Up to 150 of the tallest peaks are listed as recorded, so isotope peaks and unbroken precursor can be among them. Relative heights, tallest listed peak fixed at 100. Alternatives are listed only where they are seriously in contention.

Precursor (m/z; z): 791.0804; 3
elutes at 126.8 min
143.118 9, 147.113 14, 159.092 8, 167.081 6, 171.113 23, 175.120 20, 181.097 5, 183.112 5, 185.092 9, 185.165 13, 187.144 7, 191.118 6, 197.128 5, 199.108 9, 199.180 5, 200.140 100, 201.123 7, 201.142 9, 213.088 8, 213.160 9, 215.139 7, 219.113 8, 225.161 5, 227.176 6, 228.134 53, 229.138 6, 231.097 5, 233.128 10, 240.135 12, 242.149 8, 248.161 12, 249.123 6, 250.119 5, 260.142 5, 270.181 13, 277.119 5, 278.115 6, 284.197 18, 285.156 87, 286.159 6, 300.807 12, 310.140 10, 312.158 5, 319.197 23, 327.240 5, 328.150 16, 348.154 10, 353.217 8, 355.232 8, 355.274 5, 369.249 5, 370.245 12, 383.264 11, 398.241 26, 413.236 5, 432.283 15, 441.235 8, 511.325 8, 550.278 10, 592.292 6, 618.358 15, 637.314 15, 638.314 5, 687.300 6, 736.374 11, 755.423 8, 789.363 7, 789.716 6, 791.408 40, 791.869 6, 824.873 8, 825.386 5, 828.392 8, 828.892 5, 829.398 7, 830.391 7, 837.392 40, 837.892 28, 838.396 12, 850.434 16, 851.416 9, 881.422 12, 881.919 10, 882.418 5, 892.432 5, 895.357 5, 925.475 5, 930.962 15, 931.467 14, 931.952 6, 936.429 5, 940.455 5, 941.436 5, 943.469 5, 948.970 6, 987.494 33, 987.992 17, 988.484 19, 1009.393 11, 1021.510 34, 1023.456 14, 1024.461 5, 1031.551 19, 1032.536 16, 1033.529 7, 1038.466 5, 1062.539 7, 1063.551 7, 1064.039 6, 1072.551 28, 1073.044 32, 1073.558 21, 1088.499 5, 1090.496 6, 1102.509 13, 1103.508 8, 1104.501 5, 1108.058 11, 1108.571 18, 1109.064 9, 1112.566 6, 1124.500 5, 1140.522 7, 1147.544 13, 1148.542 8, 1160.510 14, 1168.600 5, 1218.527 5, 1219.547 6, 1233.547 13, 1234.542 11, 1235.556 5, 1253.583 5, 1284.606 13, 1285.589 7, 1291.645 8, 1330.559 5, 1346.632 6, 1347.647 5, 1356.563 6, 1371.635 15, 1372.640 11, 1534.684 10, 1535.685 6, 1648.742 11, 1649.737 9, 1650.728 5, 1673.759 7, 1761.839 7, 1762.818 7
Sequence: (+57.02)-VAGLLVLNYSHDYNHWLATK
Estimated confidence: 75%
Measured neutral mass: 2370.219 Da
Annotated peaks:
* 200.140 = a2
* 285.156 = b3
* 228.134 = b2
* 987.494 = y16++
* 1073.044 = y18++ iso1
* 1072.551 = y18++
* 398.241 = b4
* 171.113 = int. GL
* 319.197 = y3
* 284.197 = int. GLL
* 987.992 = y16++ iso1
* 1032.536 = y8
* 618.358 = y5
* 930.962 = y15++
* 1371.635 = y11
* 432.283 = y4
* 147.113 = y1
* 931.467 = y15++ iso1
* 185.165 = int. LV-CO
* 1147.544 = y9
* 1284.606 = y10
* 881.422 = y14++
* 370.245 = a4
* 248.161 = y2
* 1648.742 = y13
* 1108.058 = y19++
* 383.264 = int. GLLV
* 1372.640 = y11 iso1
* 881.919 = y14++ iso1
* 1534.684 = y12
* 1649.737 = y13 iso1
* 213.160 = int. LV
* 201.142 = a2 iso1
* 143.118 = int. GL-CO
* 1148.542 = y9 iso1
* 511.325 = b5
* 159.092 = immonium W
* 824.873 = y13++
* 242.149 = int. AGL
* 755.423 = y6
* 355.232 = int. AGLL
* 1063.551 = y18-H2O++
* 1761.839 = y14
* 1062.539 = b18++
* 278.115 = int. NY
* 1064.039 = y18-NH3++
* 229.138 = b2 iso1
* 286.159 = b3 iso1
* 227.176 = int. LL
* 1535.685 = y12 iso1
* 882.418 = y14++ iso2
* 1650.728 = y13 iso2
* 199.180 = int. LL-CO
* 250.119 = int. NY-CO

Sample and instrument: The sample under study is from Rattus norvegicus. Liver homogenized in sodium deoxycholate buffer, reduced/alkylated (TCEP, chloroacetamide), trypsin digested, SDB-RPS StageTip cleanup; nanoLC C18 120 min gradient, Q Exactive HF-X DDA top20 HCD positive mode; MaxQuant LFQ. Conditions of this sample: strain: Sprague-Dawley; material: liver; treatment: none (standard diet alone); dose: 0 mg/kg body weight; medium: standard diet; time: 12 weeks. The peptides result from digestion with trypsin. Fragmented by HCD.